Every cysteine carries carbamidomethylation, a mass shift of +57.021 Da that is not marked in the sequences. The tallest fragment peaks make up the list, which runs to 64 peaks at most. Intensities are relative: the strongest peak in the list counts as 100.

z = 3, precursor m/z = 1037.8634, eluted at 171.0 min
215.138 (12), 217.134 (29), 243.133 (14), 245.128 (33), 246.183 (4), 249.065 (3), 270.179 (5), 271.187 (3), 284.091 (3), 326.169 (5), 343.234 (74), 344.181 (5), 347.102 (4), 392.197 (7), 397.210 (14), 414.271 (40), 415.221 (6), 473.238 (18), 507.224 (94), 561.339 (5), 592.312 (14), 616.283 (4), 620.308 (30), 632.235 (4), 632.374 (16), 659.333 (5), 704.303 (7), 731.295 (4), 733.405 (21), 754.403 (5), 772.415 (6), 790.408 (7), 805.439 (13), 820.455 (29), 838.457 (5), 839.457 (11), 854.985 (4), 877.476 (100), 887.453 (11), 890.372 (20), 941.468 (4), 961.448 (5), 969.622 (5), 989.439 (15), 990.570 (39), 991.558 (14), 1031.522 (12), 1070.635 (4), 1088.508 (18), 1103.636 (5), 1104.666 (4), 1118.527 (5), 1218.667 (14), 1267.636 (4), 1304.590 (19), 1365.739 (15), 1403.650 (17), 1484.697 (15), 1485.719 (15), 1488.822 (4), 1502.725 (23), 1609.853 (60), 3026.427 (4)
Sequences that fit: {"IETAPFLDACGEVVPFFDLLGSTAFAPVK": "99%"}
Elemental formula: C146H219N31O42S
Theoretical neutral mass: 3110.5675 Da
Precursor mass error: +0.3 ppm
Explained intensity: 79%
Protein match: Glycolipid transfer protein domain-containing protein (NEMVEDRAFT_v1g166581, A7S549)
Residues: 20-48
Order not shown by the fragments: I1-E2, P5-F6, A9-C10, G11-E12, P15-F16, S22-T23, V28-K29
Fragment ions: 877.476 (y9) | 507.224 (internal-PFFD) | 343.234 (y3) | 1609.853 (y15) | 414.271 (y4) | 990.570 (y10) | 245.128 (internal-PF) | 620.308 (internal-PFFDL) | 217.134 (internal-PF-CO) | 820.455 (y8) | 1502.725 (b14) | 1304.590 (b12) | 473.238 (internal-PFLD) | 1403.650 (b13) | 632.374 (y6) | 1365.739 (y13) | 1484.697 (b14-H2O) | 243.133 (b2) | 397.210 (b4-H2O) | 1218.667 (y12) | 805.439 (y15²⁺) | 215.138 (a2) | 887.453 (b8) | 392.197 (internal-PFF) | 704.303 (internal-PFLDAC) | 772.415 (b7) | 415.221 (b4) | 561.339 (y5) | 659.333 (b6) | 344.181 (b3) | 754.403 (b7-H2O) | 1118.527 (b10) | 1103.636 (y11) | 326.169 (b3-H2O) | 347.102 (internal-DAC) | 854.985 (y16²⁺) | 246.183 (y2)

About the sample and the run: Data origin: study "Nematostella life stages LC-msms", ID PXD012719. The sample is from Nematostella vectensis. Proteolysis: trypsin. Instrument = Q Exactive; fragmentation = HCD.